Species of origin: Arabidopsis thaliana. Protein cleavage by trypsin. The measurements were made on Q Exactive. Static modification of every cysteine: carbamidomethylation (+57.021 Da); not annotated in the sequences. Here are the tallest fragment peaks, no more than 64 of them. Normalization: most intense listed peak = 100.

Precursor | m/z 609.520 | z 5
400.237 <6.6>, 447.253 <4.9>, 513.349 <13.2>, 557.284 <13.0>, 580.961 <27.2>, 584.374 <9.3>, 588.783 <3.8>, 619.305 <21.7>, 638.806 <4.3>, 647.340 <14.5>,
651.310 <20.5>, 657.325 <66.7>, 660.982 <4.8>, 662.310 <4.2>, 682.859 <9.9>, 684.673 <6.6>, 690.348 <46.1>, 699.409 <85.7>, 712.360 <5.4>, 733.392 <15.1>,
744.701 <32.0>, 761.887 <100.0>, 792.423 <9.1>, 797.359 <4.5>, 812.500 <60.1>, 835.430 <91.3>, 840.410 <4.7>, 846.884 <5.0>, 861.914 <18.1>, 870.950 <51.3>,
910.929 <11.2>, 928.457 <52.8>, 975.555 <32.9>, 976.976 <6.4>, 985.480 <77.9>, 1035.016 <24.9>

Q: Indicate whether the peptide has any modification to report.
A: None.

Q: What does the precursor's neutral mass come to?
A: The m/z less the proton mass (1.00728), all multiplied by 5, is 3042.564 Da.

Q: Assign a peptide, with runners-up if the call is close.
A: KLASLADLYVNDAFGTAHRAHASTEGVTK
Certainty: 99%

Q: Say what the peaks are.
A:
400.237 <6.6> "?", 447.253 <4.9> "?", 513.349 <13.2> "b5", 557.284 <13.0> "y16³⁺", 580.961 <27.2> "y17³⁺", 584.374 <9.3> "b6", 588.783 <3.8> "?", 619.305 <21.7> "y18³⁺", 638.806 <4.3> "?", 647.340 <14.5> "y12²⁺",
651.310 <20.5> "?", 657.325 <66.7> "y19³⁺", 660.982 <4.8> "?", 662.310 <4.2> "?", 682.859 <9.9> "y13²⁺", 684.673 <6.6> "?", 690.348 <46.1> "y20³⁺", 699.409 <85.7> "b7", 712.360 <5.4> "?", 733.392 <15.1> "y14²⁺",
744.701 <32.0> "y21³⁺", 761.887 <100.0> "y15²⁺", 792.423 <9.1> "y8", 797.359 <4.5> "?", 812.500 <60.1> "b8", 835.430 <91.3> "y16²⁺", 840.410 <4.7> "?", 846.884 <5.0> "?", 861.914 <18.1> "?", 870.950 <51.3> "y17²⁺",
910.929 <11.2> "?", 928.457 <52.8> "y18²⁺", 975.555 <32.9> "b9", 976.976 <6.4> "y19-NH3²⁺", 985.480 <77.9> "y19²⁺", 1035.016 <24.9> "y20²⁺"

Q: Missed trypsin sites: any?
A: 2 missed, following K1 and R19.